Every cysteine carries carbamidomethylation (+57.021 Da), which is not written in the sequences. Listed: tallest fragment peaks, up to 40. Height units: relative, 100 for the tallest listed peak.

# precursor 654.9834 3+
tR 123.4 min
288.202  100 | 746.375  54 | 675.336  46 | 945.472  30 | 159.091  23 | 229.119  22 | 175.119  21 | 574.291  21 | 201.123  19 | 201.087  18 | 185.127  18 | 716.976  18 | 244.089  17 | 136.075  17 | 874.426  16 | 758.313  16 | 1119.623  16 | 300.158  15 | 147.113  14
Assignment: LDDDALDFIAQATNGDLR
Confidence in the match: 99%
Mods: none; Molecular formula: C83H131N23O32; Theoretical neutral mass: 1961.9330 Da; Mass error: -2.4 ppm; Share of listed intensity explained: 73%; Bonds covered: 9 of 17; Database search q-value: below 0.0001; Species: Streptococcus mutans; Measured neutral mass: 1961.928 Da
Annotation:
m/z 288.202: y2
m/z 746.375: y7
m/z 675.336: y6
m/z 945.472: y9
m/z 229.119: b2
m/z 175.119: y1
m/z 574.291: y5
m/z 201.123: a2
m/z 185.127: AL internal
m/z 874.426: y8
m/z 758.313: b7

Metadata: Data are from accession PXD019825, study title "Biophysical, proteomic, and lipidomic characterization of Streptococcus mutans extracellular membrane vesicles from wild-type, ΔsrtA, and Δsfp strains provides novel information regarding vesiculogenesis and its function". Source species: Streptococcus mutans serotype C. Experimental condition: material: cytoplasmic membrane; medium: Terleckyj defined medium; genotype: sfp deletion. Digestion was done with trypsin. The measurements were made on Q Exactive HF.